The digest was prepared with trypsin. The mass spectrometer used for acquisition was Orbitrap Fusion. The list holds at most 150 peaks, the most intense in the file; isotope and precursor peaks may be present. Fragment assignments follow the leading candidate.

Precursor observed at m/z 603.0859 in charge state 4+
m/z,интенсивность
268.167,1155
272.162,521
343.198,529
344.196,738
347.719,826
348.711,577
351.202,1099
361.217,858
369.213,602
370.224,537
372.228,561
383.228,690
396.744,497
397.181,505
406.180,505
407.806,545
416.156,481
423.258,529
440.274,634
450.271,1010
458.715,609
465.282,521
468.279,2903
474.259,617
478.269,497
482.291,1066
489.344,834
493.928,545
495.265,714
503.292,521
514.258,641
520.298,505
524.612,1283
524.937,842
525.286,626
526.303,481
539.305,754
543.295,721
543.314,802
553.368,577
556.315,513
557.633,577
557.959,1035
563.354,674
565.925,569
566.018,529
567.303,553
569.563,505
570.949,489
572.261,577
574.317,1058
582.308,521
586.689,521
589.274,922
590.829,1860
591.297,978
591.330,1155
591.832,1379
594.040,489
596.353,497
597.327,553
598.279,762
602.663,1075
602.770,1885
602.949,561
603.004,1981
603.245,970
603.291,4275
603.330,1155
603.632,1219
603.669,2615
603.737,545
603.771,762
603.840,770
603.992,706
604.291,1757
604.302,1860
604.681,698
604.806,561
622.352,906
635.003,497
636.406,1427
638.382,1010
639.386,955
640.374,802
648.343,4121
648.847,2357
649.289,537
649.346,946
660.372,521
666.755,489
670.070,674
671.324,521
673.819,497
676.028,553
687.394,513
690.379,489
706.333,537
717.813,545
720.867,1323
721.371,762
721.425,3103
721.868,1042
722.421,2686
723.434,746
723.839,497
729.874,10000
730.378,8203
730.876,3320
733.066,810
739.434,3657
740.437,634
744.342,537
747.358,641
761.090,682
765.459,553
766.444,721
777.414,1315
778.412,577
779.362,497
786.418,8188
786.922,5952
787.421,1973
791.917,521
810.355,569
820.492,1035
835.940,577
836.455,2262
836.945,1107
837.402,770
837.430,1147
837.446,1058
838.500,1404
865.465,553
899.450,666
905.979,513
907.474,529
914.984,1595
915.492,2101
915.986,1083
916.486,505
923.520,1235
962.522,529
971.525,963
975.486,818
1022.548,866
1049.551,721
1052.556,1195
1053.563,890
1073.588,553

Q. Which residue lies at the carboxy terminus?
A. K, that is, lysine.

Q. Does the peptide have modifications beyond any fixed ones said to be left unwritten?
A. No, none.

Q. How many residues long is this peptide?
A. 22 amino acid residues.

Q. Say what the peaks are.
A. 343.198 -> int(ATIG) | 369.213 -> int(PVAT) | 383.228 -> y6++ | 450.271 -> b5-H2O | 468.279 -> b5 | 524.612 -> y13+++ | 557.633 -> y14+++ | 563.354 -> b6-H2O | 590.829 -> y10++ | 591.330 -> y10++ isotope | 591.832 -> y10++ 2nd isotope | 636.406 -> y5 | 638.382 -> b7 | 648.343 -> y11++ | 648.847 -> y11++ isotope | 649.346 -> y11++ 2nd isotope | 720.867 -> y12-H2O++ | 721.371 -> y12-H2O++ isotope | 721.425 -> b8-H2O | 721.868 -> y12-H2O++ 2nd isotope | 729.874 -> y12++ | 730.378 -> y12++ isotope | 730.876 -> y12++ 2nd isotope | 739.434 -> b8 | 740.437 -> b8 isotope | 777.414 -> y13-H2O++ | 786.418 -> y13++ | 786.922 -> y13++ isotope | 787.421 -> y13++ 2nd isotope | 820.492 -> b9-H2O | 838.500 -> b9 | 905.979 -> y16-H2O++ | 914.984 -> y16++ | 915.492 -> y16++ isotope | 915.986 -> y16++ 2nd isotope | 916.486 -> y16++ 3rd isotope | 923.520 -> y8 | 962.522 -> y17-H2O++ | 971.525 -> y17++ | 1052.556 -> y9 | 1053.563 -> y9 isotope

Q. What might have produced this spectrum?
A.
  VPVATIGTVLYDKEGTEFTIKK: 98%

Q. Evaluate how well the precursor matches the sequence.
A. Taking 603.0873 as the calculated m/z, the error equals -2.4 ppm.

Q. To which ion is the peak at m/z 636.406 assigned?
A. m/z 636.406 is y5: the last 5 residues (FTIKK), charge 1+.

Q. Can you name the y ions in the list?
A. y5, y6, y8, y9, y10, y11, y12, y13, y14, y16 and y17.